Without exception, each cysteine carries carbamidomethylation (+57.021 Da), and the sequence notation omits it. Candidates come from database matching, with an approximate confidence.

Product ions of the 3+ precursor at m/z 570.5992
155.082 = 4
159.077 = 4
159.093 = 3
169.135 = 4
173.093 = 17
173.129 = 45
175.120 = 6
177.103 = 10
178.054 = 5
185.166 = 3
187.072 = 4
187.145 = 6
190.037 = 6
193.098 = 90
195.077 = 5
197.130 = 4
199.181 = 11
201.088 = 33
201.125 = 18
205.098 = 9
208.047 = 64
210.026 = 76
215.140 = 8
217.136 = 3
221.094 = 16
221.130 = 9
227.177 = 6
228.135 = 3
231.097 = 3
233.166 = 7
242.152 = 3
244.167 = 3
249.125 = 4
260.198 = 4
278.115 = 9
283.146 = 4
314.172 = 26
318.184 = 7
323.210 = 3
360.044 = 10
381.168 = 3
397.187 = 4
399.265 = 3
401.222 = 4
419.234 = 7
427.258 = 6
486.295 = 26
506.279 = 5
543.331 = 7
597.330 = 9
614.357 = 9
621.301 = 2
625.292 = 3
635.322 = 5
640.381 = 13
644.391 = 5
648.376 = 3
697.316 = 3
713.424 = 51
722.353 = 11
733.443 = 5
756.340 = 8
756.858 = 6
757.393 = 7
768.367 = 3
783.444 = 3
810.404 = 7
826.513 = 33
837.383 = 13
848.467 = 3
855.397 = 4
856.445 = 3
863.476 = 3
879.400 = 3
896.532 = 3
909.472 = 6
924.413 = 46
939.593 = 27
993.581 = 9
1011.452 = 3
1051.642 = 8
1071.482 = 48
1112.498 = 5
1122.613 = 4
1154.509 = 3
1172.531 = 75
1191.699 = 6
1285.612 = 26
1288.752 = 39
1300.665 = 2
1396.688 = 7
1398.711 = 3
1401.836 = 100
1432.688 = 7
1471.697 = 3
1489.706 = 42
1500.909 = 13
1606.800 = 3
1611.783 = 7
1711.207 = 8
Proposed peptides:
- GYGFITFSDSECAKK: 99%
Mods: only the fixed ones
Calculated mass: 1708.7767 Da
Bonds covered: 10 of 14
Protein's organism: Homo sapiens
Peaks accounted for:
mz,ion
506.279,y4
635.322,y5
722.353,y6
837.383,y7
924.413,y8
1071.482,y9
1172.531,y10
1285.612,y11
1432.688,y12
1489.706,y13
221.094,b2
278.115,b3
1471.697,y13-H2O
621.301,b6-H2O
193.098,a2
855.397,prec 2+
318.184,int(GFI)
419.234,int(GFIT)

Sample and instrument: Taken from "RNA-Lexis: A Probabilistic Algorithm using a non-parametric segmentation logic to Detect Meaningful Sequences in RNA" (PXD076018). Derived from Homo sapiens. The digestion used trypsin. Spectrometer: Orbitrap Exploris 480. Fragments with a clear isotope pattern were recalculated as singly charged ions.